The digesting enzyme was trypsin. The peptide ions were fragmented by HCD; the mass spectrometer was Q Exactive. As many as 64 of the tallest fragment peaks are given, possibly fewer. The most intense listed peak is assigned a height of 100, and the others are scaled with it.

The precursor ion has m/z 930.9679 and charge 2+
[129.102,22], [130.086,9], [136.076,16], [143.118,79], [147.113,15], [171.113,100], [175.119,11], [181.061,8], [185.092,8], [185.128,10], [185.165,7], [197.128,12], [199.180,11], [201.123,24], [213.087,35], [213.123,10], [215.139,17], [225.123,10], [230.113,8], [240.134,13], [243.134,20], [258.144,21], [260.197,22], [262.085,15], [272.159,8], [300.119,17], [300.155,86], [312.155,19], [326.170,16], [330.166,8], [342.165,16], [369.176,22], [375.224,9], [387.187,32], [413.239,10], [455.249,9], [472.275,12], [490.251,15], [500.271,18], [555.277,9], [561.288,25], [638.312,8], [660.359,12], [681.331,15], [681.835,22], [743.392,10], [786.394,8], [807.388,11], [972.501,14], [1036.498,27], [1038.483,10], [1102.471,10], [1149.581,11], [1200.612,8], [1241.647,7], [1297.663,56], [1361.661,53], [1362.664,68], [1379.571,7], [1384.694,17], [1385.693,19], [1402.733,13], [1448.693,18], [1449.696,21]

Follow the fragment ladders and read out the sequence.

Precursor (2+) at m/z 930.9679: neutral mass 1859.921 Da.

y ladder, read from the C-terminal end, beginning with water plus a proton (19.018):
y1 147.113: +128.095 = K
y2 260.197: +113.084 = L/I
y3 375.224: +115.027 = D
y4 490.251: +115.027 = D
y5 561.288: +71.037 = A
y6 660.359: +99.071 = V
y7 807.388: +147.029 = M(+15.99)
y9 1036.498: +229.110 = perhaps Q + T (order unknown)
y10 1149.581: +113.083 = L/I
y12 1361.661: +212.080 = perhaps D + P (order unknown)
y13 1448.693: +87.032 = S
Delta mass, final y ion to intact peptide (MH+): 412.24 = an unresolved gap

b series, reading in from the N-terminus, initial value a proton (1.007):
b2 171.113: +170.106 = perhaps A + V, or G + L/I (order unknown)
b3 300.155: +129.042 = E
b4 413.239: +113.084 = L/I
b5 500.271: +87.032 = S

The steps fix [gap 170.106]ELS[gap 212.080]L[gap 229.110]M[Oxidation]VADDLK, where a mass stands for residues that they leave open. L stands for leucine or isoleucine, which have the same mass.

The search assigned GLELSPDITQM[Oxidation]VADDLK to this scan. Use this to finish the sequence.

170.106: GL, 170.106 by calculation
212.080: PD, 212.080 by calculation
229.110: TQ, 229.106 by calculation
Whole peptide: calculated 1859.919 Da, measured 1859.921.

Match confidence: 99%
Fragment assignments: 129.102: y1-H2O | 130.086: y1-NH3 | 143.118: a2 | 147.113: y1 | 171.113: b2 | 185.092: internal SP | 197.128: internal IT-H2O | 201.123: internal LS | 213.087: internal PD | 215.139: internal IT | 225.123: internal LE-H2O | 230.113: internal TQ | 243.134: internal LE | 260.197: y2 | 272.159: a3 | 300.119: internal SPD | 300.155: b3 | 312.155: internal ELS-H2O | 326.170: internal PDI | 330.166: internal ELS | 375.224: y3 | 413.239: b4 | 472.275: a5 | 490.251: y4 | 500.271: b5 | 555.277: internal PDITQ | 561.288: y5 | 660.359: y6 | 681.331: y12^2 | 681.835: y12^2 iso1 | 743.392: y7-CH4SO | 807.388: y7 | 972.501: y9-CH4SO | 1036.498: y9 | 1149.581: y10 | 1200.612: y11-CH4SO | 1297.663: y12-CH4SO | 1361.661: y12 | 1362.664: y12 iso1 | 1384.694: y13-CH4SO | 1385.693: y13-CH4SO iso1 | 1448.693: y13 | 1449.696: y13 iso1